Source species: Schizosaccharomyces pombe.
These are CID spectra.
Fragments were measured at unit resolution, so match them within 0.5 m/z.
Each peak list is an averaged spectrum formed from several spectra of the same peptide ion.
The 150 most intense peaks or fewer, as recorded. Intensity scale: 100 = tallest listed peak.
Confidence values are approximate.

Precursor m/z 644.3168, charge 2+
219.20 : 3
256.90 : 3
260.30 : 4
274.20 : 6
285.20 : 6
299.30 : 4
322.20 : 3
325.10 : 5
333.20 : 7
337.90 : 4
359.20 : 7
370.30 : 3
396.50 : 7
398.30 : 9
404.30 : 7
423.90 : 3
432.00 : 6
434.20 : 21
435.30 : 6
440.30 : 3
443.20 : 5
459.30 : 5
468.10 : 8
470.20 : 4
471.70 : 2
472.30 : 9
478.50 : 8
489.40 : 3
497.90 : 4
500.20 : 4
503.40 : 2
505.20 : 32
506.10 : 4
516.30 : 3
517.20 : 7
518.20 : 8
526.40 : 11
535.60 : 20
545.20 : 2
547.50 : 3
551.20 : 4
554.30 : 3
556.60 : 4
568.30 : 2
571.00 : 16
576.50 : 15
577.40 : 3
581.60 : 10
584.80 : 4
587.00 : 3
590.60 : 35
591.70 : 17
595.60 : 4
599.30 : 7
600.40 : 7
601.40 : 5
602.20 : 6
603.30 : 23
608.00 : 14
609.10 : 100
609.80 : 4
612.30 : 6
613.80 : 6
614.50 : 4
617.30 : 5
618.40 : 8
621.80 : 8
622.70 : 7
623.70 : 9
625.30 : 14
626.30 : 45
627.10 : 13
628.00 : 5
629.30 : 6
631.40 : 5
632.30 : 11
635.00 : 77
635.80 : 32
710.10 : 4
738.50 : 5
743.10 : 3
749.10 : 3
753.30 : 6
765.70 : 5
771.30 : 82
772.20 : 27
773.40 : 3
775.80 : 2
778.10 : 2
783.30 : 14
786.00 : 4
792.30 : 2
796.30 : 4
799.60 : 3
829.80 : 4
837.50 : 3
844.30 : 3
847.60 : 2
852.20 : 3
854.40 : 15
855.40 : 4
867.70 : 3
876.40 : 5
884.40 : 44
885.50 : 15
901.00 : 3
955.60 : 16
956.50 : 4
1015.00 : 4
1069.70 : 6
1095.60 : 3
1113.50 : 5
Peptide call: FANALEHAC[Carbamidomethyl]VR
ID confidence: firm, 99%
Alternatives: n/a
Modifications: carbamidomethylation on C9; Elemental formula: C55H86N18O16S; Explained intensity: 40%; Cleavages seen: 8 of 10; Protein match: Probable isocitrate dehydrogenase [NADP], mitochondrial (idp1, O14254); Protein positions: 386-396; Order not shown by the fragments: A2-N3, E6-H7
Peak assignments: y2 274.20 | y3 434.20 | y4 505.20 | y6 771.30 | y7 884.40 | y8 955.60 | y10++ 571.00 | b3 333.20 | b5 517.20 | b7 783.30 | b8 854.40 | b10 1113.50 | y5-NH3 625.30 | y6-H2O 753.30 | y9-H2O++ 526.40 | b5-NH3 500.20 | b6-NH3 629.30 | prec-H2O++ 635.00 | y3 isotope 435.30 | y4 isotope 506.10 | y6 isotope 772.20 | b8 isotope 855.40 | y7 isotope 885.50 | y8 isotope 956.50